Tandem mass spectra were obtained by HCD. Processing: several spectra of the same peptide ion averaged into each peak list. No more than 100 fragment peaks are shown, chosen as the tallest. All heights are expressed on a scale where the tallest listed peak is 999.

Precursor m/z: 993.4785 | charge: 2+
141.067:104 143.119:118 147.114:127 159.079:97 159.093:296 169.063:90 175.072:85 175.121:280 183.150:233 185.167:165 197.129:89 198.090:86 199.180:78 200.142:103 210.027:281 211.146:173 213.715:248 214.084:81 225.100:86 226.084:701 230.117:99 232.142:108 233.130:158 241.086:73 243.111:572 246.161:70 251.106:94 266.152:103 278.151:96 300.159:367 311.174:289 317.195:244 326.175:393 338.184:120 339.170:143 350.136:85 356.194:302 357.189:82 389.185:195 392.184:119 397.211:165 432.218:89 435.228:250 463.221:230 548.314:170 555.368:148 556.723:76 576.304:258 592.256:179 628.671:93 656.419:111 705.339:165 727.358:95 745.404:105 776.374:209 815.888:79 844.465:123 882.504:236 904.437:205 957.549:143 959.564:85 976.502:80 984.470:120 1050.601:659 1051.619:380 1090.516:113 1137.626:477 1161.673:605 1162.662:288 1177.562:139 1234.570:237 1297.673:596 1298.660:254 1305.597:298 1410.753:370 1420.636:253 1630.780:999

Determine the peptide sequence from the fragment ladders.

Precursor: m/z 993.4785; charge: 2+; neutral mass: 1984.942 Da.

From the C-terminus, the y series, with water plus one proton (19.018) as its origin:
y1 175.121: +156.103 = R
y2 246.161: +71.040 = A
y3 317.195: +71.034 = A
y4 432.218: +115.023 = D
y ion 592.256: +160.038 = perhaps C + G (order unknown)
y ion 705.339: +113.083 = L/I
y ion 776.374: +71.035 = A
y ion 904.437: +128.063 = Q
y ion 1090.516: +186.079 = W
y ion 1177.562: +87.046 = S
y ion 1234.570: +57.008 = G
y ion 1305.597: +71.027 = A
y ion 1420.636: +115.039 = D
y ion 1630.780: +210.144 = perhaps L/I + P (order unknown)
What remains between the final y ion and the whole peptide (MH+)? 355.17 = a gap, not read here

b fragments, read from the N-terminus, starting with one proton (1.007):
b2 243.111: +242.104 = perhaps N + Q (order unknown)
b3 356.194: +113.083 = L/I

Combined: <242.104>L<210.144>DAGSWQAL<160.038>DAAR. These steps give only the mass of each gap. L is written for L/I.

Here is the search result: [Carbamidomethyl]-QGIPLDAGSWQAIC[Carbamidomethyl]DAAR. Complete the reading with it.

The gap of 242.104 is [Carbamidomethyl]-QG, calculated 242.102.
The gap of 210.144 is PL, calculated 210.137.
The gap of 160.038 is C[Carbamidomethyl], calculated 160.031.
Peptide mass: 1984.943 Da (calculated).

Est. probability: 0.99
Peaks accounted for:
- 159.093: Imm-W
- 175.121: y1
- 183.150: int IP-28
- 211.146: int IP
- 225.100: b2-18
- 226.084: b2-17
- 243.111: b2
- 246.161: y2
- 300.159: int LDA
- 317.195: y3
- 326.175: int PLD
- 338.184: b3-18
- 339.170: b3-17
- 356.194: b3
- 397.211: int PLDA
- 432.218: y4
- 548.314: b5-18
- 592.256: y5
- 705.339: y6
- 776.374: y7
- 815.888: y15^2+
- 904.437: y8
- 984.470: precursor-18^2+
- 1090.516: y9
- 1177.562: y10
- 1234.570: y11
- 1305.597: y12
- 1420.636: y13
- 1630.780: y15